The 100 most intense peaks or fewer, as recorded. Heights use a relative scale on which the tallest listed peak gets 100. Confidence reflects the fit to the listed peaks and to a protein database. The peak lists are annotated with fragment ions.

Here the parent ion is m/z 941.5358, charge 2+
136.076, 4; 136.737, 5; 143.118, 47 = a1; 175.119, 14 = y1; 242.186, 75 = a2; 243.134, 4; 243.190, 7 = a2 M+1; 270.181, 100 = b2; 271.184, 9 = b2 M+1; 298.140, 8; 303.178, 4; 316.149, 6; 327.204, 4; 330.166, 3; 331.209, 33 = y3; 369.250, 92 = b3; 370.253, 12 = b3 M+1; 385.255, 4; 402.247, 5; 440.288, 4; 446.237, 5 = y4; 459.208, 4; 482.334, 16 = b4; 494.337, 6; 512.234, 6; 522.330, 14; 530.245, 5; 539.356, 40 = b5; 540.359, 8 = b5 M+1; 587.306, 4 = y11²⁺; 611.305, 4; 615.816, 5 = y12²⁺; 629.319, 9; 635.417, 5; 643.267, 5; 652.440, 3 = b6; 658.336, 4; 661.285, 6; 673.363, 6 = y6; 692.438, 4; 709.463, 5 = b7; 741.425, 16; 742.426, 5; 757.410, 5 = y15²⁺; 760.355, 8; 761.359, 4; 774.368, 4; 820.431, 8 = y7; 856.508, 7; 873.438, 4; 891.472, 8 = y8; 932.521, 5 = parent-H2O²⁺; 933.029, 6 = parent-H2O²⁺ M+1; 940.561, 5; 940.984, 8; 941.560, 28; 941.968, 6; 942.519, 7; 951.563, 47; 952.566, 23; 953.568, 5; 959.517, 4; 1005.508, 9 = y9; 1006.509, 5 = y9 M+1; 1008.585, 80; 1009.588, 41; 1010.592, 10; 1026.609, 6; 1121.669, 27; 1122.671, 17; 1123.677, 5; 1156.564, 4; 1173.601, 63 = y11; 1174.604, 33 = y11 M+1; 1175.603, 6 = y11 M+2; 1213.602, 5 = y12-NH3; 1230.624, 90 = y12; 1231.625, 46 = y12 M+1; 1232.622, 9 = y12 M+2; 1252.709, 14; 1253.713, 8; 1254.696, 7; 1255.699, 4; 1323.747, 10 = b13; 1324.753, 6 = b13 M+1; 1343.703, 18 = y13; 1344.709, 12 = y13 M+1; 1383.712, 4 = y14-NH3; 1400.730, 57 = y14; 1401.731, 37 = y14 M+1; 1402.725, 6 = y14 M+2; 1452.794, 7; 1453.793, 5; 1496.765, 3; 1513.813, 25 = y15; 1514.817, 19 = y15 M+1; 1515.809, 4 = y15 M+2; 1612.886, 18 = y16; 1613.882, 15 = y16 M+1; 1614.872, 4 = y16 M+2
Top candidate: (cam)-LVVLGLGPANAFNLDGVR
Match confidence: 0.55
Alternative assignments: none close
Observed mass: 1881.057 Da

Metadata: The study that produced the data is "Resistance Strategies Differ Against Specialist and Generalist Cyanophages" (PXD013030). Sample conditions: organism: Synechococcus; treatment: cyanophage infection. Digested with trypsin. The spectra come from Q Exactive, and fragmentation was by HCD.